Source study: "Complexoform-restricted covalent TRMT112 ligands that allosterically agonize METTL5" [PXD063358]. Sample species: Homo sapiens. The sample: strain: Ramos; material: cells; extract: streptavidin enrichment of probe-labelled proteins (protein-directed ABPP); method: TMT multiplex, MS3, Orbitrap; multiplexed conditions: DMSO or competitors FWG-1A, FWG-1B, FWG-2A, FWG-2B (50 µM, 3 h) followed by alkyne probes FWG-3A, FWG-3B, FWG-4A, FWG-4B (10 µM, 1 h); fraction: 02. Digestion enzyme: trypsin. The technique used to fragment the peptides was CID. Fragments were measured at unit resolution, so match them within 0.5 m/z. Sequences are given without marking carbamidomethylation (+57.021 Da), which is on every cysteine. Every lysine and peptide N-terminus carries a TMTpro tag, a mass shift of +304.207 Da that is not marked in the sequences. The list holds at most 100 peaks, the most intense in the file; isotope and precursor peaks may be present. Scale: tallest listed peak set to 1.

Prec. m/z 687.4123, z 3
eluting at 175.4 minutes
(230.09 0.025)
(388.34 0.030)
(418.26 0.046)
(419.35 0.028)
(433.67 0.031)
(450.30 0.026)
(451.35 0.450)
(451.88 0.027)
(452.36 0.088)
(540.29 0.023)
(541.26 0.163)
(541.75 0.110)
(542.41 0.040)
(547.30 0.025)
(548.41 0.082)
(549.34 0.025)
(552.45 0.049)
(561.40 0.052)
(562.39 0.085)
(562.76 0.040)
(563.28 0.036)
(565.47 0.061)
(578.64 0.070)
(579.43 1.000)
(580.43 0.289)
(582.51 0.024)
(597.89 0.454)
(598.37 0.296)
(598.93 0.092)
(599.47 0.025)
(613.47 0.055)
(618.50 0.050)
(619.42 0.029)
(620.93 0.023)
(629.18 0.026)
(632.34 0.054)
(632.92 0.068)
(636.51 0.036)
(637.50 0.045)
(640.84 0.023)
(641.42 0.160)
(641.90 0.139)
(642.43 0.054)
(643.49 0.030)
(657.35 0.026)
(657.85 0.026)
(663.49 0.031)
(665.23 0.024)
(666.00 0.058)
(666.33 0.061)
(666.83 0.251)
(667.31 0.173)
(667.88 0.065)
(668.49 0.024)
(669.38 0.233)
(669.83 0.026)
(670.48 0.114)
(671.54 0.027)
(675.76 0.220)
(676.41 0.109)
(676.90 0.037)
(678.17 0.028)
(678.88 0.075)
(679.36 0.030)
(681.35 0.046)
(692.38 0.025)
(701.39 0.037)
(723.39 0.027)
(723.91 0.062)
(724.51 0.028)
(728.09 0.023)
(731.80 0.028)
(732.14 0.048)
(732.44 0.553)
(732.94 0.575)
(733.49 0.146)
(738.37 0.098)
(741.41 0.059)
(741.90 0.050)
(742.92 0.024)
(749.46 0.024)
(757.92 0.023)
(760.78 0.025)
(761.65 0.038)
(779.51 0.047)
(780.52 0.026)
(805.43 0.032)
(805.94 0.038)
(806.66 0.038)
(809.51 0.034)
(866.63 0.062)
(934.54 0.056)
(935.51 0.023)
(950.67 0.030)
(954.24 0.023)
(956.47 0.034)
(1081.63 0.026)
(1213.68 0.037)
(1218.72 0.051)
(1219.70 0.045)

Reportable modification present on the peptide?
No, none.

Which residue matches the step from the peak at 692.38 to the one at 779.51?
The two peaks differ by 87.13; this matches serine (S), residue mass 87.03.

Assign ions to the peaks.
* 418.26 = b1
* 451.35 = y1
* 541.26 = b7++
* 562.39 = y2-NH3
* 579.43 = y2
* 580.43 = y2 isotope
* 597.89 = b8++
* 618.50 = b3
* 641.42 = b9++
* 669.38 = y9-H2O++
* 692.38 = y3
* 732.44 = b11-H2O++
* 779.51 = y4
* 780.52 = y4 isotope
* 866.63 = y5
* 934.54 = b6
* 935.51 = b6 isotope
* 1081.63 = b7

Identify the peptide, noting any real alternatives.
LSISTQFLSSLQK 99%

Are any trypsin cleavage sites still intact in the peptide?
None.

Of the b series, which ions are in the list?
b1, b3, b6, b7, b8 and b9.

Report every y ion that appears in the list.
y1, y2, y3, y4 and y5.